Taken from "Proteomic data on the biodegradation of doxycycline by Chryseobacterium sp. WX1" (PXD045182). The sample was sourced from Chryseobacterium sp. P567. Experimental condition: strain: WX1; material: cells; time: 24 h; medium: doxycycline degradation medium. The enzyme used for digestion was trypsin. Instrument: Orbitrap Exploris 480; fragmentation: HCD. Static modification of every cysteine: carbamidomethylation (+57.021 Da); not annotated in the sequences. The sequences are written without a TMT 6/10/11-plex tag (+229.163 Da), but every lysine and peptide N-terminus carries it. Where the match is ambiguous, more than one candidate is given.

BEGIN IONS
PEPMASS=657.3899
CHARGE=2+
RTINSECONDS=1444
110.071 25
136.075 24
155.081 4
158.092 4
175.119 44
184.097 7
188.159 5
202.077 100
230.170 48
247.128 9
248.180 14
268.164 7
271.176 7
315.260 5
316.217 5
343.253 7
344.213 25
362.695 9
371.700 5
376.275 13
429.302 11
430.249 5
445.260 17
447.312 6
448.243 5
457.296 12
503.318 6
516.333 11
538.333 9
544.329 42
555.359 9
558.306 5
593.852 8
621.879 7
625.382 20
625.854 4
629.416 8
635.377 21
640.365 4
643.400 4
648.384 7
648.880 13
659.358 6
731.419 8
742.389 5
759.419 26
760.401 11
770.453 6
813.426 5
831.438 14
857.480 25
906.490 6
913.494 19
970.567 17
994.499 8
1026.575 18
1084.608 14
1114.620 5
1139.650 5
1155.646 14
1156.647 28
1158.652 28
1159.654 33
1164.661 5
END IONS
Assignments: 230.170 -> whole tag | 175.119 -> y1 | 544.329 -> b3 | 759.419 -> b5 | 344.213 -> b1 | 857.480 -> y8 | 913.494 -> b7 | 1026.575 -> b8 | 970.567 -> y9 | 648.880 -> p-NH3²⁺ | 457.296 -> b2 | 429.302 -> a2 | 516.333 -> a3 | 555.359 -> y5 | 538.333 -> y5-NH3 | 731.419 -> a5 | 271.176 -> y2-NH3 | 648.384 -> p-H2O²⁺ | 268.164 -> int. PGL | 770.453 -> y7 | 316.217 -> a1 | 742.389 -> b5-NH3 | 640.365 -> b4-H2O | 158.092 -> y1-NH3
Peptide: NISNTPGLIR
ID confidence: near certain, 99%
Chemical formula: C54[13C]4H101N16[15N]O17; Calculated monoisotopic mass: 1312.7666 Da; Backbone bonds with an ion: 7 of 9; Cleavage: one end was not made by the enzyme; Order not fixed by the main ion series: N4-T5, P6-G7